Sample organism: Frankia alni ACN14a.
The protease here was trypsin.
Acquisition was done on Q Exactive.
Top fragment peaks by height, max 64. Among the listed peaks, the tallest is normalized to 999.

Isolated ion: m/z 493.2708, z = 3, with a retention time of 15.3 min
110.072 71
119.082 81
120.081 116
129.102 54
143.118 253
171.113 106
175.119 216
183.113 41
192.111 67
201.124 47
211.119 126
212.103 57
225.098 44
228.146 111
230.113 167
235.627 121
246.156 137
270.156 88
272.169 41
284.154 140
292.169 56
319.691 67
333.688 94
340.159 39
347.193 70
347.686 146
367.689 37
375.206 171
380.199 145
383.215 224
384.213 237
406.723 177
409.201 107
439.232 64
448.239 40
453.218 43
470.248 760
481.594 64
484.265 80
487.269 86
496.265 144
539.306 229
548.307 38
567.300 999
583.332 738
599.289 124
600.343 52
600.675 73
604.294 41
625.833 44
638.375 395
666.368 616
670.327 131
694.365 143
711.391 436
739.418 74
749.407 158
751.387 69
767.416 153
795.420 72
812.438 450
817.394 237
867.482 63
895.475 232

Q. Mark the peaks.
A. Imm-H = 110.072; y1 = 175.119; VT-18 internal = 183.113; y3^2+ = 192.111; VT internal = 201.124; b2-17 = 211.119; PGG internal = 212.103; SH internal = 225.098; b2 = 228.146; TQ internal = 230.113; y4^2+ = 235.627; y2 = 246.156; b7^2+ = 284.154; y5^2+ = 292.169; b8^2+ = 333.688; PGGGA internal = 340.159; y6-18^2+ = 347.193; y6-17^2+ = 347.686; b9-18^2+ = 375.206; y3 = 383.215; b9^2+ = 384.213; y7^2+ = 406.723; b10-18^2+ = 439.232; b10^2+ = 448.239; y4-17 = 453.218; y4 = 470.248; precursor-18^3+ = 487.269; b6 = 496.265; a7 = 539.306; b7 = 567.300; y5 = 583.332; y13^2+ = 625.833; a8 = 638.375; b8 = 666.368; y6-17 = 694.365; y6 = 711.391; a9 = 739.418; b9-18 = 749.407; b9 = 767.416; y7 = 812.438; a10 = 867.482; b10 = 895.475

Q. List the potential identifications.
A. ARPGGGAVTQLSHAR
Confidence in the match: very high
Looks chimeric with: AVFADTHAR, charge 2, m/z 494.25; its peaks: b2 = 171.113; y4 = 484.265; y5 = 599.289; y6 = 670.327; y7 = 817.394